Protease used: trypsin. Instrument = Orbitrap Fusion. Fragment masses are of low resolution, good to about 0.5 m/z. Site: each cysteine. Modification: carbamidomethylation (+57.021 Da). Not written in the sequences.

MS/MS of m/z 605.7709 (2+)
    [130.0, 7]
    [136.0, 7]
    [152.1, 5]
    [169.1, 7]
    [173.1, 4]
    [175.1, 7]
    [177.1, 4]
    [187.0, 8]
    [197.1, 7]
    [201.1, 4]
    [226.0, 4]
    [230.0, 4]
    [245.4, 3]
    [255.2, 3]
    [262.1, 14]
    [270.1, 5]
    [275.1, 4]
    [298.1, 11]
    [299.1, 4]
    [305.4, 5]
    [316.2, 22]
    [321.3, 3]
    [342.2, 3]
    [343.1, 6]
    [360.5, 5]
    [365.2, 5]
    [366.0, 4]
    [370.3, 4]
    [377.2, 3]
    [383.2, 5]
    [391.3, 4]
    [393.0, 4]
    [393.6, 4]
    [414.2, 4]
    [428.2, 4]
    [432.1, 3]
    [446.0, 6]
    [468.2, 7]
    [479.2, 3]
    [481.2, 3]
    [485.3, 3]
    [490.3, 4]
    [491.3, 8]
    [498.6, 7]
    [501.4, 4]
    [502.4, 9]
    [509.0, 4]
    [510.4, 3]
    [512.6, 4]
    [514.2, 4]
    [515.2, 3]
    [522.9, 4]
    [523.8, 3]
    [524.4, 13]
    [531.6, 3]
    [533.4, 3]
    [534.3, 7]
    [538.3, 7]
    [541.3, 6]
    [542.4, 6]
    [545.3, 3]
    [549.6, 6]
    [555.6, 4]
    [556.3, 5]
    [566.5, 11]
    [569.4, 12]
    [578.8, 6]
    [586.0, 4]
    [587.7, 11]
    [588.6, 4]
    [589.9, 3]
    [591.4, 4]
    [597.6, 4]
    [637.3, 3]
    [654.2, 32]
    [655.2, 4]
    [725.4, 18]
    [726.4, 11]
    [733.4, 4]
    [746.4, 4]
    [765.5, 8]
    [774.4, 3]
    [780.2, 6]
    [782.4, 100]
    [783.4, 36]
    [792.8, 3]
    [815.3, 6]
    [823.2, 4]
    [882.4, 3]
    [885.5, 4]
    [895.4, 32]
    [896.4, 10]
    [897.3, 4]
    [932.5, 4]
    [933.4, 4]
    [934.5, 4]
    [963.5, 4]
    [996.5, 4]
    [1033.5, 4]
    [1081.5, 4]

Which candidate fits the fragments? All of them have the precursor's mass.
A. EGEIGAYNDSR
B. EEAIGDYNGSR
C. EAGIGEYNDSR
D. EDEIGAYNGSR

A, peptide EGEIGAYNDSR. Matched b and y fragment ions: 14 for A, 5 for B, 10 for C and 6 for D.

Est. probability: 0.99
Marked peaks: 136.0: immonium Y, 169.1: b2-H2O+, 175.1: y1+, 187.0: b2+, 262.1: y2+, 298.1: b3-H2O+, 316.2: b3+, 377.2: y3+, 468.2: b5-H2O+, 491.3: y4+, 637.3: y5-NH3+, 654.2: y5+, 655.2: y5+ iso1, 725.4: y6+, 726.4: y6+ iso1, 782.4: y7+, 783.4: y7+ iso1, 895.4: y8+, 896.4: y8+ iso1, 1081.5: y10+